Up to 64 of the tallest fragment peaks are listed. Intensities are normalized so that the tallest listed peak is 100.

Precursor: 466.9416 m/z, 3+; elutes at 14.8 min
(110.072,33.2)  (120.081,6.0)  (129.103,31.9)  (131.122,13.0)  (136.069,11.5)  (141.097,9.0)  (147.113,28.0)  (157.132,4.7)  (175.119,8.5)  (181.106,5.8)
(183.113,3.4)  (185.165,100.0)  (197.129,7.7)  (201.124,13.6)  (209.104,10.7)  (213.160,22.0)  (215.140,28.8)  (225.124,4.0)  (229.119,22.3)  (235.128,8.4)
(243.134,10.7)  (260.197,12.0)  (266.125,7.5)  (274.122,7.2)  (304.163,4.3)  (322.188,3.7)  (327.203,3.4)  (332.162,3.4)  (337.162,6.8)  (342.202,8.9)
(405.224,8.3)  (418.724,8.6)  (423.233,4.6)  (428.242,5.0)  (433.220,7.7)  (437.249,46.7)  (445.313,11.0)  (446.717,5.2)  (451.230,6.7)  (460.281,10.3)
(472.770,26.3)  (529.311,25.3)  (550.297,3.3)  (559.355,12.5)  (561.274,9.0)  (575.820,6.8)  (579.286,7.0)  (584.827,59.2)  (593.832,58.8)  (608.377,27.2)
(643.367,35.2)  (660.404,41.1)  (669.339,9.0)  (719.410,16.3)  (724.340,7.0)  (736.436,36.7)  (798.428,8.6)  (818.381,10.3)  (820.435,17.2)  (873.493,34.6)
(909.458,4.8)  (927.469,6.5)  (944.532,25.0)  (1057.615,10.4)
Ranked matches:
1. LVELAHQYK[Carbamidomethyl]LK: highly likely
Molecular formula: C65H107N17O17
Monoisotopic mass: 1397.8031 Da
Share of listed intensity explained: 73%
Bonds covered: 10 of 10
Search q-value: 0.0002
Protein: Apolipoprotein B-100 (APOB, P04114)
Organism: Homo sapiens
Precursor neutral mass: 1397.803 Da
Order not shown by the fragments: none
Assigned peaks: 110.072 is Imm-H, 129.103 is y1-H2O, 147.113 is y1, 185.165 is a2, 201.124 is VE-CO internal, 209.104 is AH internal, 213.160 is b2, 215.140 is EL-CO internal, 225.124 is EL-H2O internal, 229.119 is VE internal, 243.134 is EL internal, 260.197 is y2, 266.125 is HQ internal, 322.188 is LAH internal, 337.162 is AHQ internal, 342.202 is b3, 437.249 is y6++, 445.313 is y3, 451.230 is ELAH internal, 472.770 is y7++, 529.311 is y8++, 584.827 is y9-H2O++, 593.832 is y9++, 608.377 is y4, 643.367 is y10++, 719.410 is y5-NH3, 736.436 is y5, 873.493 is y6, 944.532 is y7, 1057.615 is y8

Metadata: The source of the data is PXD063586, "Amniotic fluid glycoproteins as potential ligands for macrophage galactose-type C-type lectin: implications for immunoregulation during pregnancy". Source species: Homo sapiens. The sample: material: amniotic fluid. Digested with trypsin. The instrument was Orbitrap Exploris 480.